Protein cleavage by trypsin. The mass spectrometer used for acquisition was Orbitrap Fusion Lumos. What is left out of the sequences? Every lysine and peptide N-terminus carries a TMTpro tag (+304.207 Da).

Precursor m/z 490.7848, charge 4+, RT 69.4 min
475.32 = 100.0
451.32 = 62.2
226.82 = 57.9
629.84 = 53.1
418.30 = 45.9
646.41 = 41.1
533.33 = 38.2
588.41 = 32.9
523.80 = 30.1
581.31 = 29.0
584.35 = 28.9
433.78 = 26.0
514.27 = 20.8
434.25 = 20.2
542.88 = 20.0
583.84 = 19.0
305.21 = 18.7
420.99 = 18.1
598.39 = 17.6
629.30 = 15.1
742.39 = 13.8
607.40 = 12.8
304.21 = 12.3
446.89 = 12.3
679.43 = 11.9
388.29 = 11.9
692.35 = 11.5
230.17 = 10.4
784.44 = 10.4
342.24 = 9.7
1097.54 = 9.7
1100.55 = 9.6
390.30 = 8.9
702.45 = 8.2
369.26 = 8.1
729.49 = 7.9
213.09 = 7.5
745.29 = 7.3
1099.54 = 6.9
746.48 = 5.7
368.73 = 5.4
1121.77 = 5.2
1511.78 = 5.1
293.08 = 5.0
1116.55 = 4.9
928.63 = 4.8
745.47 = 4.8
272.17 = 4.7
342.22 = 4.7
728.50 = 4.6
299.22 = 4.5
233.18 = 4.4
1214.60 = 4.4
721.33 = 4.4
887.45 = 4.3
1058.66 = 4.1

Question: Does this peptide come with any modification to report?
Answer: No, none to report.

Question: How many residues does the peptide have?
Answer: Number of residues: 11.

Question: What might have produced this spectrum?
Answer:
1. LGINPDFYEKR | 99%

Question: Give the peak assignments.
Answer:
- 304.21: y2^2 +KR
- 368.73: y3^2 +E
- 523.80: y5^2 +FY
- 581.31: y6^2 +D
- 629.84: y7^2 +P
- 418.30: b1 +L
- 475.32: b2 +G
- 588.41: b3 +I
- 702.45: b4 +N
- 390.30: a1
- 305.21: tag ion

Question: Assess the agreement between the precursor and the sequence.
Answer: The computed m/z is 490.7841; the error is therefore +1.3 ppm.

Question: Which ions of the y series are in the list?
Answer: y2, y3, y5, y6 and y7.